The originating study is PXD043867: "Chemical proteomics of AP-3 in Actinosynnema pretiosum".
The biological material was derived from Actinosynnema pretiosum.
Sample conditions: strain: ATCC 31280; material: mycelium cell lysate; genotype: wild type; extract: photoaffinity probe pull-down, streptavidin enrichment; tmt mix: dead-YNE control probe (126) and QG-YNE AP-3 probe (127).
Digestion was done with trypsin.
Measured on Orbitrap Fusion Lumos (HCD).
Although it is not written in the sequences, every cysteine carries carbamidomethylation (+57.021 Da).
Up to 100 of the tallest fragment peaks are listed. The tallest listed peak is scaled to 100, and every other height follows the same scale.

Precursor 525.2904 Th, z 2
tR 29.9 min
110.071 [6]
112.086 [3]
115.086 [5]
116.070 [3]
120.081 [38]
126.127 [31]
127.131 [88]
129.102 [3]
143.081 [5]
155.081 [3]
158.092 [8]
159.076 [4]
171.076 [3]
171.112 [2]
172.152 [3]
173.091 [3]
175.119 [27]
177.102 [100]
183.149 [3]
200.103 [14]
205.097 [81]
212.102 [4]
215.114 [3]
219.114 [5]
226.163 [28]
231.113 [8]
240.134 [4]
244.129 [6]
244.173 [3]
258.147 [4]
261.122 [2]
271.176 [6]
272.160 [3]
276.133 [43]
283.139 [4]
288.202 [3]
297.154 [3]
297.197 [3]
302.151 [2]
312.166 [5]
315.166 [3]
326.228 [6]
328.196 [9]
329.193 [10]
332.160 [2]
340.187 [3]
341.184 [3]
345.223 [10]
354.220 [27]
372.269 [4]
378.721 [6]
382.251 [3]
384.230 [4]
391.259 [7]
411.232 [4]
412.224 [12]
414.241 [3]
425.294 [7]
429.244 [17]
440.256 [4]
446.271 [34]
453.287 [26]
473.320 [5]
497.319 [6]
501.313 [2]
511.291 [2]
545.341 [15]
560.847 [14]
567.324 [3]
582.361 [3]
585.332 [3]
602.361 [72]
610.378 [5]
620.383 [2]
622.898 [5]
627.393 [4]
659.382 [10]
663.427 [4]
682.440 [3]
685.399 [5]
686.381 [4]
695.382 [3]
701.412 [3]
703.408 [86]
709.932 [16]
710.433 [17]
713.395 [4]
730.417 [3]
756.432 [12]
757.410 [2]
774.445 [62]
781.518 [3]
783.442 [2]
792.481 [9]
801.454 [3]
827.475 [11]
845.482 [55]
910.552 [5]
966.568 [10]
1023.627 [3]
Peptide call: GFAATGVTGLR
Assignment confidence: secure, 99%
Other candidates: none in contention
Mods: none | Formula: C46H76N14O14 | Precursor mass error: -0.3 ppm | Explained intensity: 60% | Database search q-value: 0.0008 | Organism: Actinosynnema pretiosum
Fragment assignments: 177.102 -> a2, 703.408 -> y7, 205.097 -> b2, 602.361 -> y6, 774.445 -> y8, 845.482 -> y9, 276.133 -> b3, 120.081 -> imm F, 446.271 -> y4, 175.119 -> y1, 429.244 -> y4-NH3, 545.341 -> y5, 756.432 -> y8-H2O, 827.475 -> y9-H2O, 345.223 -> y3, 328.196 -> y3-NH3, 158.092 -> y1-NH3, 271.176 -> y2-NH3, 378.721 -> y8-H2O++, 244.129 -> internal AAT, 143.081 -> internal AA, 115.086 -> internal AA-CO, 219.114 -> internal FA, 685.399 -> y7-H2O, 159.076 -> internal TG, 686.381 -> y7-NH3, 414.241 -> y9-H2O++, 173.091 -> internal AT, 272.160 -> internal TGL, 585.332 -> y6-NH3, 155.081 -> internal AT-H2O, 288.202 -> y2, 315.166 -> internal GVTG, 112.086 -> imm R-NH3, 171.112 -> internal GL